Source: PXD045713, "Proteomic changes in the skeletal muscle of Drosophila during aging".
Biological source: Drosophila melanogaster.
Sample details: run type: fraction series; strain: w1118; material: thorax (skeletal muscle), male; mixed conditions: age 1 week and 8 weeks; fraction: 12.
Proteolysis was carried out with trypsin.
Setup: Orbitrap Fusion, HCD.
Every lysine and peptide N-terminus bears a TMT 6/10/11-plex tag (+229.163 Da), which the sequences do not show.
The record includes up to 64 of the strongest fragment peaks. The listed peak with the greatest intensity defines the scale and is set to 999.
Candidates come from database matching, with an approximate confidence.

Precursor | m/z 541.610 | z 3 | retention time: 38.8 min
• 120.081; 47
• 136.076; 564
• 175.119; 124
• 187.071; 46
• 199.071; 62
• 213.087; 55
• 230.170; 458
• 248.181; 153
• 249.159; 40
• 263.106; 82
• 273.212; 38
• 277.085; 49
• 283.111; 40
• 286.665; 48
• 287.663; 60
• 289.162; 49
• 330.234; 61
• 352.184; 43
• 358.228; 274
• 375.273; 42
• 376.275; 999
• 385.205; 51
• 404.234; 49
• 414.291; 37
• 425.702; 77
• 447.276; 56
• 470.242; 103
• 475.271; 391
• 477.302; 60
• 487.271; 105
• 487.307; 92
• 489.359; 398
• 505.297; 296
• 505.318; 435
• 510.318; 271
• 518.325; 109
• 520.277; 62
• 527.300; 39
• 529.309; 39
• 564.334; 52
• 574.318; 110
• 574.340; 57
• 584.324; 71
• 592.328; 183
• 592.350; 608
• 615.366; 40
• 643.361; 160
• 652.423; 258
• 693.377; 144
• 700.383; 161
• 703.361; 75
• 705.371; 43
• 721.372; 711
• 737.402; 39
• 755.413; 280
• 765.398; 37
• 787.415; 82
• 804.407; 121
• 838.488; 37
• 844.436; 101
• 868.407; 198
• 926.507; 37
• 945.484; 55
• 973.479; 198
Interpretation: QFSEM[Oxidation]YSEK (confident)
Chemical formula: C66[13C]8H113N13[15N]2O23S
Bonds covered: 8 of 8
Neutral mass: 1621.808 Da
Stretches of unproven order: none
Marked peaks:
• 120.081; 47 <F immonium>
• 136.076; 564 <Y immonium>
• 175.119; 124 <none>
• 187.071; 46 <none>
• 199.071; 62 <none>
• 213.087; 55 <none>
• 230.170; 458 <intact tag>
• 248.181; 153 <none>
• 249.159; 40 <none>
• 263.106; 82 <none>
• 273.212; 38 <none>
• 277.085; 49 <int. EM[Oxidation]>
• 283.111; 40 <none>
• 286.665; 48 <none>
• 287.663; 60 <none>
• 289.162; 49 <none>
• 330.234; 61 <a1>
• 352.184; 43 <none>
• 358.228; 274 <b1>
• 375.273; 42 <none>
• 376.275; 999 <y1>
• 385.205; 51 <none>
• 404.234; 49 <none>
• 414.291; 37 <none>
• 425.702; 77 <none>
• 447.276; 56 <none>
• 470.242; 103 <none>
• 475.271; 391 <none>
• 477.302; 60 <a2>
• 487.271; 105 <none>
• 487.307; 92 <y2-H2O>
• 489.359; 398 <none>
• 505.297; 296 <b2>
• 505.318; 435 <y2>
• 510.318; 271 <none>
• 518.325; 109 <none>
• 520.277; 62 <parent-CH4SO+++>
• 527.300; 39 <none>
• 529.309; 39 <none>
• 564.334; 52 <a3>
• 574.318; 110 <b3-H2O>
• 574.340; 57 <y3-H2O>
• 584.324; 71 <none>
• 592.328; 183 <b3>
• 592.350; 608 <y3>
• 615.366; 40 <none>
• 643.361; 160 <none>
• 652.423; 258 <none>
• 693.377; 144 <a4>
• 700.383; 161 <none>
• 703.361; 75 <b4-H2O>
• 705.371; 43 <none>
• 721.372; 711 <b4>
• 737.402; 39 <y4-H2O>
• 755.413; 280 <y4>
• 765.398; 37 <none>
• 787.415; 82 <none>
• 804.407; 121 <b5-CH4SO>
• 838.488; 37 <none>
• 844.436; 101 <none>
• 868.407; 198 <b5>
• 926.507; 37 <none>
• 945.484; 55 <none>
• 973.479; 198 <none>